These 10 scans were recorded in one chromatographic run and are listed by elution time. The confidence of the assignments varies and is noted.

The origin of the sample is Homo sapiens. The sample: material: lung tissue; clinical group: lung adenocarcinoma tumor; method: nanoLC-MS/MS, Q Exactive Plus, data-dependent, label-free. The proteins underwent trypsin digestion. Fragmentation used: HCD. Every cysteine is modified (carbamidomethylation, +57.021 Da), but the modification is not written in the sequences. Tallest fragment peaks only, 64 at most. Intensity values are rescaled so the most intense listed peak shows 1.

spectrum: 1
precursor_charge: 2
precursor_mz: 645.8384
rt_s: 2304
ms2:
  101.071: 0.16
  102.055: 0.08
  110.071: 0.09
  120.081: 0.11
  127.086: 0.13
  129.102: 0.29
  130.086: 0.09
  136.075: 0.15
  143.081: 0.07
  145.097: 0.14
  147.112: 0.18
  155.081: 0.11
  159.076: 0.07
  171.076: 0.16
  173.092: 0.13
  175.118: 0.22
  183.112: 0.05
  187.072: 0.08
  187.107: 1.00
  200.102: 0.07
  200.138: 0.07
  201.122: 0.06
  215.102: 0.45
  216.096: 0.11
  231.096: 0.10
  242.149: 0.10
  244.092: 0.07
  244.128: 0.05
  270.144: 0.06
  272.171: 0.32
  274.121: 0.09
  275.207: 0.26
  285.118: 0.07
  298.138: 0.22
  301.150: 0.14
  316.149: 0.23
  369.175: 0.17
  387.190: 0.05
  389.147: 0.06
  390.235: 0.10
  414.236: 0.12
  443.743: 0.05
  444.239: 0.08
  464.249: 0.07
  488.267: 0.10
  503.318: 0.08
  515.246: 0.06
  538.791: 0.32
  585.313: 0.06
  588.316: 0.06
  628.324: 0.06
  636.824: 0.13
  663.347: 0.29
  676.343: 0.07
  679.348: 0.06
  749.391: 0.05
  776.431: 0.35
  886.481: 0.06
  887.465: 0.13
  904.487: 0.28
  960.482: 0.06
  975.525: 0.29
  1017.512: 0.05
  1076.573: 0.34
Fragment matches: y1+ (147.112), y2+ (275.207), y3+ (390.235), y4+ (503.318), y5+ (663.347), y6+ (776.431), y7+ (904.487), y8+ (975.525), y8++ (488.267), y9+ (1076.573), y9++ (538.791), b2+ (215.102), b3+ (316.149), b4+ (387.190), b5+ (515.246), b6+ (628.324), y1-H2O+ (129.102), y1-NH3+ (130.086), y7-H2O+ (886.481), y7-NH3+ (887.465), y7-H2O++ (443.743), y7-NH3++ (444.239), b3-H2O+ (298.138), b4-H2O+ (369.175), a2+ (187.107), TA-CO internal (145.097), TA-H2O internal (155.081), TA internal (173.092), VT-H2O internal (183.112), AQ internal (200.102), VT internal (201.122), QI internal (242.149), DK internal (244.128), IC internal (274.121), TAQ internal (301.150), CID internal (389.147), TAQI internal (414.236), imm Q (101.071)
Interpretation: N[+0.9840]VTAQICIDKK
Conf.: very high, 99%
Error: -2.1 ppm
Protein: Collagen alpha-1(VI) chain (COL6A1, P12109)
Location: 804-814
Species: Homo sapiens
Measured neutral mass: 1289.662 Da

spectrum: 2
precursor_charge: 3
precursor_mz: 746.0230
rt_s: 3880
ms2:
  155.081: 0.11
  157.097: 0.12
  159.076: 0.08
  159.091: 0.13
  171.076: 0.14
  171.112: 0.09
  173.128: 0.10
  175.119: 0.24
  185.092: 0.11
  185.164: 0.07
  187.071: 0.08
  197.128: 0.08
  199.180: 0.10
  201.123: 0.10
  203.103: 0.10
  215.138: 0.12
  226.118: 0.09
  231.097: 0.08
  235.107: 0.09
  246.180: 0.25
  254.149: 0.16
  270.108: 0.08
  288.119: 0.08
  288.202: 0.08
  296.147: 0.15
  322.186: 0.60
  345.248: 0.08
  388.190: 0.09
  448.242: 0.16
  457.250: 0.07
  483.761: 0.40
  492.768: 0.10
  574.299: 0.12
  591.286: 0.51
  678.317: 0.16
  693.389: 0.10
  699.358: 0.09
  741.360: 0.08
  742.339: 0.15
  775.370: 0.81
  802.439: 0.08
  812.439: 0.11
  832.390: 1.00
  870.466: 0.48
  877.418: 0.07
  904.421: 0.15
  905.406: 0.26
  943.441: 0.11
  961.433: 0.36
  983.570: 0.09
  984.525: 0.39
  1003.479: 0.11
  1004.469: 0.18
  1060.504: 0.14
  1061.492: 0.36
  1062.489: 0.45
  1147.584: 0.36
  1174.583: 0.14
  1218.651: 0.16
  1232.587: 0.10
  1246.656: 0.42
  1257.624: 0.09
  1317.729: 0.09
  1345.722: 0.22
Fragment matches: y1+ (175.119), y2+ (322.186), y5+ (591.286), y5++ (296.147), y6+ (678.317), y7+ (775.370), y7++ (388.190), y8+ (832.390), y9+ (961.433), y10+ (1062.489), y12+ (1232.587), b6+ (742.339), b7+ (905.406), b8+ (1004.469), b9+ (1061.492), b10+ (1174.583), GP internal (155.081), VG internal (157.097), EG-CO internal (159.076), GL internal (171.112), PS internal (185.092), EG internal (187.071), LT-H2O internal (197.128), TE-CO internal (203.103), LT internal (215.138), TE internal (231.097), YA internal (235.107), PGD internal (270.108), TEG internal (288.119)
Interpretation: KYN[+0.9840]TYAYVGLTEGPSPGDFR
Conf.: very high, 99%
Error: -0.6 ppm
Measured neutral mass: 2235.047 Da

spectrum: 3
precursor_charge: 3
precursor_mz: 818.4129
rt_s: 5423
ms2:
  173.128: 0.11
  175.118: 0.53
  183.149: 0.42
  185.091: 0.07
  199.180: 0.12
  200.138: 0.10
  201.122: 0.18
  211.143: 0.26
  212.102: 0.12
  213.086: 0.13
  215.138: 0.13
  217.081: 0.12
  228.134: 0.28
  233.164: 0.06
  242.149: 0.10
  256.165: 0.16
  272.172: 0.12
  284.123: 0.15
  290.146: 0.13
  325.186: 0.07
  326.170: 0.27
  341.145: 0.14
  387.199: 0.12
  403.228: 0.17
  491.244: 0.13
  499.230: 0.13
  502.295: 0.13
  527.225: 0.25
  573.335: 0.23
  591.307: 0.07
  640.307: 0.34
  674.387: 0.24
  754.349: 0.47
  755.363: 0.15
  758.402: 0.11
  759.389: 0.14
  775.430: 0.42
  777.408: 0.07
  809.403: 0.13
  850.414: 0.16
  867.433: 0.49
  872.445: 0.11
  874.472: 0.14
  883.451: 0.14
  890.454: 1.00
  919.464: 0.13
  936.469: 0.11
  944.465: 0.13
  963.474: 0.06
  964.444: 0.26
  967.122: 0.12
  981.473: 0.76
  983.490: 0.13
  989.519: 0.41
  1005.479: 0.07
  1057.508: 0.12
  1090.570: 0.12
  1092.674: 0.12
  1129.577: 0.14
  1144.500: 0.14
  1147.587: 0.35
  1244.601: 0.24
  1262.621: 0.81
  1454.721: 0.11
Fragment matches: y1+ (175.118), y2+ (290.146), y3+ (403.228), y4+ (502.295), y5+ (573.335), y6+ (674.387), y7+ (775.430), y8+ (890.454), y9+ (989.519), y10+ (1090.570), y11+ (1147.587), y12+ (1262.621), b2+ (213.086), b3+ (284.123), b4+ (341.145), b5+ (527.225), b6+ (640.307), b7+ (754.349), b8+ (867.433), b9+ (981.473), y7-NH3+ (758.402), y8-H2O+ (872.445), y11-H2O+ (1129.577), y12-H2O+ (1244.601), b8-NH3+ (850.414), b9-H2O+ (963.474), b9-NH3+ (964.444), a2+ (185.091), a5+ (499.230), TV-CO internal (173.128), PI-CO internal (183.149), LN-CO internal (200.138), TV internal (201.122), PI internal (211.143), NP internal (212.102), DT internal (217.081), LN internal (228.134), INP internal (325.186), PIN[+0.9840] internal (326.170)
Interpretation: DPAGWLNINPIN[+0.9840]GTVDTTAVLDR
Conf.: very high, 98%
Error: -2.7 ppm
Protein: Cadherin-13 (CDH13, P55290)
Location: 519-541
Species: Homo sapiens
Measured neutral mass: 2452.217 Da

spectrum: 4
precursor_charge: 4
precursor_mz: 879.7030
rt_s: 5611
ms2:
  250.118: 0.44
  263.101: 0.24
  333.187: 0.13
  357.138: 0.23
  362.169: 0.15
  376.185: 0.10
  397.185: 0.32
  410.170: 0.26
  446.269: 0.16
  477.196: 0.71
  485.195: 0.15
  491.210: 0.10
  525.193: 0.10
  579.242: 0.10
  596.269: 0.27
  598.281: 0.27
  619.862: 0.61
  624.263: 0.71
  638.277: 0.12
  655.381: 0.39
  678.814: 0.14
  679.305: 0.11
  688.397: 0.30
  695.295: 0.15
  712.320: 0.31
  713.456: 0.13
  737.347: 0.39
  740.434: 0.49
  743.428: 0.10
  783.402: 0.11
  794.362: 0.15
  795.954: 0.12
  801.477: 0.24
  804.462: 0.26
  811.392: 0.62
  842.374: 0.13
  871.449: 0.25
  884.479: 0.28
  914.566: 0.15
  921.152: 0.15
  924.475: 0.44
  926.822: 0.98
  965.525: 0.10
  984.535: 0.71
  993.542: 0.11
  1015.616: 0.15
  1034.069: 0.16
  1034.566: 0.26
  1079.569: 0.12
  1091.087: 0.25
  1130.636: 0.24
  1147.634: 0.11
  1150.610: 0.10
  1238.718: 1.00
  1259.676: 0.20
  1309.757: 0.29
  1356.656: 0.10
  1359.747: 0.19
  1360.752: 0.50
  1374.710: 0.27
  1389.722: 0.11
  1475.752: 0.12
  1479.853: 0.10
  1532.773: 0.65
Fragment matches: y7+ (713.456), y12+ (1238.718), y12++ (619.862), y13+ (1309.757), y13++ (655.381), y15+ (1479.853), y15++ (740.434), y16++ (804.462), y17++ (884.479), y19++ (984.535), y20++ (1034.069), y21++ (1091.087), y22++ (1147.634), y27++ (1389.722), y27+++ (926.822), b3+ (362.169), b4+ (477.196), b5+ (624.263), b6+ (737.347), y16-NH3++ (795.954), a5+ (596.269), FD internal (263.101), PGSD internal (357.138), DFI internal (376.185), FDF internal (410.170), PGSDQ internal (485.195), PGSDQL internal (598.281), y20++ M+1 (1034.566)
Interpretation: DVFDFIPGSDQLNVISCQGLAPSQGRPGLSLVK via the M+1 peak
Conf.: high, 90%
Protein: Collagen alpha-1(VI) chain (COL6A1, P12109)
Location: 758-790
Species: Homo sapiens
Measured neutral mass: 3514.783 Da (M+1 peak)

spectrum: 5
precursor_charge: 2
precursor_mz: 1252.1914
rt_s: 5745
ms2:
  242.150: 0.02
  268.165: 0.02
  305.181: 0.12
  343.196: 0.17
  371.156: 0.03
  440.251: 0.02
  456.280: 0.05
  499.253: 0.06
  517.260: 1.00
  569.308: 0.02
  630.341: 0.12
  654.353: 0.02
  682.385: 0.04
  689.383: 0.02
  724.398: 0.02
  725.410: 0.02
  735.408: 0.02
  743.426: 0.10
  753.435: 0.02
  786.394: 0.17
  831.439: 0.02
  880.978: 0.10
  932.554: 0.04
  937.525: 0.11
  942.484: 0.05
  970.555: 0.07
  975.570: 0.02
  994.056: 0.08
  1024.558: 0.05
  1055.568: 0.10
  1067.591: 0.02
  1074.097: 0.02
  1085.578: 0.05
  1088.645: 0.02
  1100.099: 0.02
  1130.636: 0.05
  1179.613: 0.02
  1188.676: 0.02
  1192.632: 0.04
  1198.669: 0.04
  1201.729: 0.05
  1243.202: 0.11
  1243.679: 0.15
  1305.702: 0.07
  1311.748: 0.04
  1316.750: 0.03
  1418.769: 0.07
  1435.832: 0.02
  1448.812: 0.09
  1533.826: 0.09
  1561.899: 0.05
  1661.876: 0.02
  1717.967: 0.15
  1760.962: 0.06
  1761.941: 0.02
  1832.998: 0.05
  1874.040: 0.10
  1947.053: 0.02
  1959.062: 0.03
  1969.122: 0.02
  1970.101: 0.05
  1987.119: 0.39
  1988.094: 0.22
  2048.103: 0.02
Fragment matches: y3+ (305.181), y5+ (517.260), y6+ (630.341), y7+ (743.426), y9+ (970.555), y10+ (1085.578), y11+ (1198.669), y12+ (1311.748), y13+ (1448.812), y14+ (1561.899), y16+ (1717.967), y17+ (1832.998), y18+ (1947.053), y19+ (2048.103), y19++ (1024.558), y20++ (1074.097), y21++ (1130.636), b4+ (456.280), b7+ (786.394), b9+ (942.484), b10+ (1055.568), b11+ (1192.632), b12+ (1305.702), b14+ (1533.826), b15+ (1661.876), b15++ (831.439), b16+ (1760.962), b16++ (880.978), b17+ (1874.040), b17++ (937.525), b18+ (1987.119), b18++ (994.056), b20++ (1100.099), y5-H2O+ (499.253), y7-H2O+ (725.410), y10-H2O+ (1067.591), y22-NH3++ (1179.613), b6-NH3+ (654.353), b18-H2O+ (1969.122), b18-NH3+ (1970.101), prec-H2O++ (1243.202), prec-NH3++ (1243.679), PDSA internal (371.156)
Interpretation: KDIVTNN[+0.9840]GVIHLIDQVLIPDSAK
Conf.: very high, 99%
Error: -0.4 ppm
Protein: Periostin (POSTN, Q15063)
Location: 349-371
Species: Homo sapiens
Measured neutral mass: 2502.368 Da

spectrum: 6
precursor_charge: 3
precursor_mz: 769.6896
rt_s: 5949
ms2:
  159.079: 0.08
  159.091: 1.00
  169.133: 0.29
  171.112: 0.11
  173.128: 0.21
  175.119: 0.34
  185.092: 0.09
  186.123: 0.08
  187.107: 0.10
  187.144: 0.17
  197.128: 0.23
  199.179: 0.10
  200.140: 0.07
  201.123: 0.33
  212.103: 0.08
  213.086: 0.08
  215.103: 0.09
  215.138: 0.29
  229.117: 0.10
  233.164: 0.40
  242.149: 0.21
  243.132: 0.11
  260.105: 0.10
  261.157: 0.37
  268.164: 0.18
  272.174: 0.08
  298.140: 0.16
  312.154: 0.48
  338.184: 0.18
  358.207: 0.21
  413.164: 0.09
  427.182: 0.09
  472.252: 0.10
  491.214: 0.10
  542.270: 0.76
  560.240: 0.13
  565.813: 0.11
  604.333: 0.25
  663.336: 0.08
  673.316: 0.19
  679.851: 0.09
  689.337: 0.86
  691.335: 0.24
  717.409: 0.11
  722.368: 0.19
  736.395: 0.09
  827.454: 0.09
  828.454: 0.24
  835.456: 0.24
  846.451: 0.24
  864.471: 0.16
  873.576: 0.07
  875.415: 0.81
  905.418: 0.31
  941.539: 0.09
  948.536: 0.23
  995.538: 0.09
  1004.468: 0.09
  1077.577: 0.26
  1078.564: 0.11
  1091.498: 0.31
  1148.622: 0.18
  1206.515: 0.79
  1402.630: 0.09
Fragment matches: y1+ (175.119), y2+ (338.184), y3++ (243.132), y4+ (542.270), y5+ (689.337), y6+ (875.415), y7+ (1004.468), y8+ (1091.498), y9+ (1206.515), y11+ (1402.630), b2+ (261.157), b4+ (491.214), b6+ (691.335), b8+ (905.418), b5-H2O+ (560.240), b6-H2O+ (673.316), a2+ (233.164), a6+ (663.336), PV-CO internal (169.133), SI-CO internal (173.128), DP-CO internal (185.092), VD-CO internal (187.107), PV internal (197.128), SI internal (201.123), DP internal (213.086), VD internal (215.103), LN[+0.9840] internal (229.117), VDP internal (312.154), DPVD internal (427.182), imm W (159.091)
Interpretation: FLN[+0.9840]DSIVDPVDSEWFGFYR
Conf.: very high, 99%
Error: -2.7 ppm
Protein: Palmitoyl-protein thioesterase 1 (PPT1, P50897)
Location: 230-248
Species: Homo sapiens
Measured neutral mass: 2306.047 Da

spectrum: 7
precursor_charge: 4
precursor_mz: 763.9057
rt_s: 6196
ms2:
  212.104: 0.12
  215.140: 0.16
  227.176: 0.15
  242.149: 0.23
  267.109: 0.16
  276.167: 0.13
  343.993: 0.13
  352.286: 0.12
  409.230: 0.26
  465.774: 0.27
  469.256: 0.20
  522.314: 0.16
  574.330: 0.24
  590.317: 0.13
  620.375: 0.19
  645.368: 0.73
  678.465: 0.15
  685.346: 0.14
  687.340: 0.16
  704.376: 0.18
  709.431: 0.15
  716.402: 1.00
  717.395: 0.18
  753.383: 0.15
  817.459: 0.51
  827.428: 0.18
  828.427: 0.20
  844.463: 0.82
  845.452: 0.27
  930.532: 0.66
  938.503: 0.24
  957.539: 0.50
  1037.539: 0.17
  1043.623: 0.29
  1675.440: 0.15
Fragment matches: y2+ (276.167), y5+ (574.330), y6+ (645.368), y7+ (716.402), y8+ (844.463), y9+ (957.539), b2+ (267.109), b6+ (704.376), b7+ (817.459), b7++ (409.230), b8+ (930.532), b8++ (465.774), b9+ (1043.623), b9++ (522.314), y8-NH3+ (827.428), b6-NH3+ (687.340), b11-H2O++ (620.375), LT internal (215.140), LL internal (227.176), QL internal (242.149), y8-NH3+ M+1 (828.427)
Interpretation: EHVPQLLLLLTAGQSEDSYLQAANALTR via the M+1 peak
Conf.: high, 85%
Next best: none of these - very low, 15%
Protein: Collagen alpha-3(VI) chain (COL6A3, P12111)
Location: 741-768
Species: Homo sapiens
Measured neutral mass: 3051.594 Da (M+1 peak)

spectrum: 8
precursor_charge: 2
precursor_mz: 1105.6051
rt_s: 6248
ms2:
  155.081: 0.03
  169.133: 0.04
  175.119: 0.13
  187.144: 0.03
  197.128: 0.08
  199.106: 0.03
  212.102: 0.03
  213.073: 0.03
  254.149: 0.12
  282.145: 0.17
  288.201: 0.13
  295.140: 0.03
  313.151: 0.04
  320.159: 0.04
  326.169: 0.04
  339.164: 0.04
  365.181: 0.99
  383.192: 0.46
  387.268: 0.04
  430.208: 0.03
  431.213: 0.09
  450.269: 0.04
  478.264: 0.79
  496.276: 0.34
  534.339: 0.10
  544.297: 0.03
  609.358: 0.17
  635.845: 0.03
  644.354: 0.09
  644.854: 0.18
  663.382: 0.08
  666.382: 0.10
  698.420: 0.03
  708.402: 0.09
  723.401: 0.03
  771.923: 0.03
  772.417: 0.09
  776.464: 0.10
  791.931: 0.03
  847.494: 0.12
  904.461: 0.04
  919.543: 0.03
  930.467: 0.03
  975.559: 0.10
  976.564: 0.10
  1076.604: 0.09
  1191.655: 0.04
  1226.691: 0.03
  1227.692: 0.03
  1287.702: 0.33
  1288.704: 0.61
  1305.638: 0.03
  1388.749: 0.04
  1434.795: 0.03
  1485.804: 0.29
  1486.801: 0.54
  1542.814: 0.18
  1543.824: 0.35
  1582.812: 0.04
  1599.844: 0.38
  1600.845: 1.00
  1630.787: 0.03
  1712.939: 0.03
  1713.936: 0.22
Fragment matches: y1+ (175.119), y2+ (288.201), y3+ (387.268), y4+ (534.339), y5+ (663.382), y6+ (776.464), y7+ (847.494), y9+ (975.559), y10+ (1076.604), y12+ (1287.702), y12++ (644.354), y13+ (1388.749), y14+ (1485.804), y15+ (1542.814), y15++ (771.923), y16+ (1599.844), y17+ (1712.939), y12-NH3++ (635.845), y16-NH3+ (1582.812), GGP internal (212.102), TPN-H2O internal (295.140), TPN internal (313.151), y9+ M+1 (976.564)
Interpretation: [+42.0106]-QLTLLGGPTPNTGAALEFVLR
Conf.: very high, 99%
Error: -6.8 ppm
Protein: Collagen alpha-3(VI) chain (COL6A3, P12111)
Location: 1097-1117
Species: Homo sapiens
Measured neutral mass: 2209.196 Da

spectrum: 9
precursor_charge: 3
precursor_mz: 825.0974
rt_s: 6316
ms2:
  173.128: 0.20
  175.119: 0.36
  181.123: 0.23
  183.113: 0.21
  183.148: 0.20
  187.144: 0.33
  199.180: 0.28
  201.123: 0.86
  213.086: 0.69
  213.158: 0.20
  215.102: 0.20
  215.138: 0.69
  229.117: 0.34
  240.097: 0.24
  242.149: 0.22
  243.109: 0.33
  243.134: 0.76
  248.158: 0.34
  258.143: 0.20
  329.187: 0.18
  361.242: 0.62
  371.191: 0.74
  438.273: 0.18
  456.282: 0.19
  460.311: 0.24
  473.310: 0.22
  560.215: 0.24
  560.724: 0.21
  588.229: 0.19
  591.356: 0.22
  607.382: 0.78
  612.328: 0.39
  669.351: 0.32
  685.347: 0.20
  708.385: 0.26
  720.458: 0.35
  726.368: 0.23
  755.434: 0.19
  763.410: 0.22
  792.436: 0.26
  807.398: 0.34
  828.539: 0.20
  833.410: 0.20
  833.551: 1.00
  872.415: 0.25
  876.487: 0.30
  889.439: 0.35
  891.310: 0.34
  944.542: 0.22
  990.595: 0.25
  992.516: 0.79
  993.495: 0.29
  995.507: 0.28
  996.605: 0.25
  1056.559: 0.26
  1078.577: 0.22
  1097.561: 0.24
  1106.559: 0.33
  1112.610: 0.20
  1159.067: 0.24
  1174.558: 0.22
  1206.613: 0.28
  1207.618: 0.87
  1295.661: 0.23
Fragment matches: y2+ (248.158), y3+ (361.242), y3++ (181.123), y4+ (460.311), y5+ (607.382), y6+ (720.458), y7+ (833.551), y8+ (996.605), y13++ (792.436), b2+ (243.134), b3+ (371.191), b6+ (726.368), b7+ (889.439), y18-H2O++ (1106.559), b7-NH3+ (872.415), a2+ (215.138), LIFV internal (473.310)
Interpretation: LEQLNQYPDFNNYLIFVLTK via the M+1 peak
Conf.: high, 90%
Protein: Transportin-1 (TNPO1, Q92973)
Location: 45-64
Species: Homo sapiens
Measured neutral mass: 2472.270 Da (M+1 peak)

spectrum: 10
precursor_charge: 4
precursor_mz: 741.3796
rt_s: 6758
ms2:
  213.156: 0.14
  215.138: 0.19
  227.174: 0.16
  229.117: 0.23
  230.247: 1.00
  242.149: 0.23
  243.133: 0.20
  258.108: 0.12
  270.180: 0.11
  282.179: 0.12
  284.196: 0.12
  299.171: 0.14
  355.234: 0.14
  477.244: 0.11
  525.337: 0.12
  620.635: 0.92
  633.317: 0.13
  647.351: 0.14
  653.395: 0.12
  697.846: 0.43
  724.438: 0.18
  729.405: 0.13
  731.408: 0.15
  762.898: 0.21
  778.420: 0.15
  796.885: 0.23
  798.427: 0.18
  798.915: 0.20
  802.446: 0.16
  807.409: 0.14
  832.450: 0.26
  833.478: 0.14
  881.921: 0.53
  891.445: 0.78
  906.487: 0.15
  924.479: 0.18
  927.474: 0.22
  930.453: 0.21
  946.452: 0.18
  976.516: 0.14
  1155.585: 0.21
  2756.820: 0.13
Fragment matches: y6+ (731.408), y10+ (1155.585), y13++ (762.898), y16++ (891.445), b2+ (227.174), b3+ (355.234), b5+ (525.337), b6+ (653.395), b7+ (724.438), y11-H2O++ (633.317), y12-NH3++ (697.846), DAA internal (258.108), QAV internal (299.171)
Interpretation: ILQAVQAAEDAAGQ[+0.9840]ALQQADHTWATVVR
Conf.: moderate, 75%
Next best: ILQAVQAAEDAAGQALQ[+0.9840]QADHTWATVVR - very low, 5%; ILQAVQAAEDAAGQALQQ[+0.9840]ADHTWATVVR - very low, 5%
The fragments leave the site open.
Protein: Laminin subunit alpha-5 (LAMA5, O15230)
Location: 2528-2555
Species: Homo sapiens
Measured neutral mass: 2961.489 Da